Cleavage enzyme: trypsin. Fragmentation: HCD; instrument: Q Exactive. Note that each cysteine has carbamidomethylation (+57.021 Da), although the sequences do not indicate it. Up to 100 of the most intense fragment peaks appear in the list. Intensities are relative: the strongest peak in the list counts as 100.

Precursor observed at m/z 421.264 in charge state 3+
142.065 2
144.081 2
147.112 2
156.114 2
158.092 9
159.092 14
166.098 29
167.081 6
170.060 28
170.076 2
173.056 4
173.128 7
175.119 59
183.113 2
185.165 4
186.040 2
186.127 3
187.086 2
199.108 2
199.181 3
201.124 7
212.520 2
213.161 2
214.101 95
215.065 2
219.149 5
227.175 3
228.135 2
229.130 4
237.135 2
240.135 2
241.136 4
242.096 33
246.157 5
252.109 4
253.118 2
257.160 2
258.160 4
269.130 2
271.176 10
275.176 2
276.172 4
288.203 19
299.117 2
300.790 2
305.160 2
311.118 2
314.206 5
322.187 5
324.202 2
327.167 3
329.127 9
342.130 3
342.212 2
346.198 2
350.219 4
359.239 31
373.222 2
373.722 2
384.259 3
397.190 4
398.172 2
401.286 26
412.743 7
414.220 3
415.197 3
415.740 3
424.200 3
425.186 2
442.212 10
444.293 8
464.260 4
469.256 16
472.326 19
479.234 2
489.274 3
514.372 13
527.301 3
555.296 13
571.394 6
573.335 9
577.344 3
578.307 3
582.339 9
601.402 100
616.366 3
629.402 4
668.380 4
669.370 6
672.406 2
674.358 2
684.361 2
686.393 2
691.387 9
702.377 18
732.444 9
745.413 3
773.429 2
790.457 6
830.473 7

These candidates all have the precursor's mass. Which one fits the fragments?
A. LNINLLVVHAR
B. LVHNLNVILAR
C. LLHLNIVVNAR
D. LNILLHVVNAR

Option B. Match counts for b and y ions: 3 for A, 12 for B, 3 for C and 3 for D.

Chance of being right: 0.99
Annotation: 158.092 (y1-17) | 175.119 (y1) | 185.165 (a2) | 213.161 (b2) | 229.130 (y2-17) | 246.157 (y2) | 342.212 (y3-17) | 346.198 (b6(2+)) | 350.219 (b3) | 359.239 (y3) | 464.260 (b4) | 472.326 (y4) | 479.234 (internal HNLN) | 571.394 (y5) | 577.344 (b5) | 674.358 (b6-17) | 691.387 (b6) | 773.429 (b7-17) | 790.457 (b7)
Another precursor seems to contribute: WVFKEEGVLR/3 at m/z 421.57, with 288.203 (y2) | 444.293 (y4) | 573.335 (y5) | 702.377 (y6) | 830.473 (y7)